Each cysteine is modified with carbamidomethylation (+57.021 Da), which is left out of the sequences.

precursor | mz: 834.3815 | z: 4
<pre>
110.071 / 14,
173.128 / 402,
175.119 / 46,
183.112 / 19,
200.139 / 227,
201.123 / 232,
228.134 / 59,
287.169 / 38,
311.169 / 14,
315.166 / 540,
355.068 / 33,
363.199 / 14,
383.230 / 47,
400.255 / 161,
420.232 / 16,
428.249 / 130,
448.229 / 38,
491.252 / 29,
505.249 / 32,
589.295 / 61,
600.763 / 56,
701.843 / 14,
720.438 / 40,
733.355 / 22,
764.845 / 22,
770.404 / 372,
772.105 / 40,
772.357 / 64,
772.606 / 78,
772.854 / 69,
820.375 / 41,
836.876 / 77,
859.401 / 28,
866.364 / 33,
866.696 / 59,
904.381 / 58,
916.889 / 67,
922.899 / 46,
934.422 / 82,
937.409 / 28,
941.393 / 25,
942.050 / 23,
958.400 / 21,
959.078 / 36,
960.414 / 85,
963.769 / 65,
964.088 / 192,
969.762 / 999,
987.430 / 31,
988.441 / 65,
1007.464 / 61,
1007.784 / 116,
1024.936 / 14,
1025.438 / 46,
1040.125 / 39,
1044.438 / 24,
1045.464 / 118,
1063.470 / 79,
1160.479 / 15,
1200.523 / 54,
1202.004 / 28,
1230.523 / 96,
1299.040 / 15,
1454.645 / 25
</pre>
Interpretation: SLNIPVNHGPQEESCGSSQLHENSGSPETSR
Match probability: 99%
Mods: only the fixed ones | Monoisotopic mass: 3333.4916 Da | Explained intensity: 72% | Backbone bonds with an ion: 21 of 30 | Source protein: Receptor-interacting serine/threonine-protein kinase 2 (RIPK2, O43353) | Observed mass: 3333.497 Da
Ion assignments:
m/z 175.119: y1
m/z 363.199: y3
m/z 589.295: y5
m/z 733.355: y7
m/z 820.375: y8
m/z 934.422: y9
m/z 1063.470: y10
m/z 1200.523: y11
m/z 600.763: y11 2+
m/z 764.845: y14 2+
m/z 836.876: y16 2+
m/z 916.889: y17 2+
m/z 960.414: y18 2+
m/z 1024.936: y19 2+
m/z 1202.004: y22 2+
m/z 1230.523: y23 2+
m/z 1299.040: y24 2+
m/z 866.364: y24 3+
m/z 904.381: y25 3+
m/z 937.409: y26 3+
m/z 969.762: y27 3+
m/z 1007.464: y28 3+
m/z 1045.464: y29 3+
m/z 201.123: b2
m/z 315.166: b3
m/z 428.249: b4
m/z 183.112: b2-H2O
m/z 173.128: a2
m/z 287.169: a3
m/z 400.255: a4
m/z 200.139: LN-CO internal
m/z 228.134: LN internal
m/z 311.169: PVN internal
m/z 448.229: PVNH internal
m/z 505.249: PVNHG internal
m/z 110.071: immonium H
m/z 866.696: y24 3+ 13C

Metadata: Origin (species): Homo sapiens. Recorded for this sample: extract: multidrug inhibitor bead kinase enrichment; method: 2 m monolithic silica-C18 column, Q Exactive. The fragments were produced by HCD.